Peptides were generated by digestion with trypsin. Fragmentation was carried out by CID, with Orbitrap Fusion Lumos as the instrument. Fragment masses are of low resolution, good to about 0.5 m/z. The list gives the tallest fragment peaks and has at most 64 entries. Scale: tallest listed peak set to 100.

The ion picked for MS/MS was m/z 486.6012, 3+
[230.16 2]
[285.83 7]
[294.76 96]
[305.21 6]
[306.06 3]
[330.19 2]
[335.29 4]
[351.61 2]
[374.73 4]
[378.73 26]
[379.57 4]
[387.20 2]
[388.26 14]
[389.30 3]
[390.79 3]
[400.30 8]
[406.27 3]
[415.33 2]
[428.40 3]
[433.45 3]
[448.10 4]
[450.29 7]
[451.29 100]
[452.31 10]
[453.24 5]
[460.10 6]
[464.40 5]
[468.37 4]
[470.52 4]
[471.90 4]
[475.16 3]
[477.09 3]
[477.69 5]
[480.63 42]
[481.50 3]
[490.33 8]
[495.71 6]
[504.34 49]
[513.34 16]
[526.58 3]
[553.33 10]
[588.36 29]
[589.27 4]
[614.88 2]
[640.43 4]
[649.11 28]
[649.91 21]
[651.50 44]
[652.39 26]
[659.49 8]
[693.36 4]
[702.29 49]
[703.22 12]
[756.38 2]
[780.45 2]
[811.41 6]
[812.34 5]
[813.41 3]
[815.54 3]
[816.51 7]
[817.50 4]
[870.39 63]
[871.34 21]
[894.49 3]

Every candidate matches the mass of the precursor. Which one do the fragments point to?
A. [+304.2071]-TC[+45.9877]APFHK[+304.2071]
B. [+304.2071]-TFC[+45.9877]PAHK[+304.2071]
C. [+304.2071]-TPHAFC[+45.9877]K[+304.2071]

B fits best.

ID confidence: confident, 99%
Fragment annotation: y2++ (294.76) | y4++ (378.73) | b1 (406.27) | y1 (451.29) | y1 iso1 (452.31) | precursor-H2O+++ (480.63) | b6++ (504.34) | b2 (553.33) | y2 (588.36) | y2 iso1 (589.27) | y3 (659.49) | b3 (702.29) | b3 iso1 (703.22) | y4 (756.38) | b5 (870.39) | b5 iso1 (871.34)